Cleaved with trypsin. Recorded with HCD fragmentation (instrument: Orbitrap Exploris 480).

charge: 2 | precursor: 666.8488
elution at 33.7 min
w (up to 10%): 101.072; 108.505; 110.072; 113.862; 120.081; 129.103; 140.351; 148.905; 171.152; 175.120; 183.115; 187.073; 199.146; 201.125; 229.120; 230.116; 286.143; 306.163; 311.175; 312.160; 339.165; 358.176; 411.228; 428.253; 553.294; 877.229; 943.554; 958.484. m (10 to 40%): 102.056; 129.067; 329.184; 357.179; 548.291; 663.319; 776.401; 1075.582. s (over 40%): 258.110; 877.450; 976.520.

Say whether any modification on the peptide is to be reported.
No.

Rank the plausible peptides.
AGEVVTLDELMR - 99%

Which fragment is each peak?
175.120 -> y1; 306.163 -> y2; 548.291 -> y4; 663.319 -> y5; 776.401 -> y6; 877.450 -> y7; 976.520 -> y8; 1075.582 -> y9; 129.067 -> b2; 258.110 -> b3; 357.179 -> b4; 339.165 -> b4-18; 101.072 -> a2; 230.116 -> a3; 329.184 -> a4; 171.152 -> int(VV-28); 183.115 -> int(VT-18); 187.073 -> int(GE); 199.146 -> int(VV); 201.125 -> int(VT); 229.120 -> int(EV); 286.143 -> int(GEV); 102.056 -> immonium E

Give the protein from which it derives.
D-alanyl-D-alanine carboxypeptidase (C3Y92_08925, A0A4P6HJP3, Solidesulfovibrio carbinolicus), residues 100 to 111.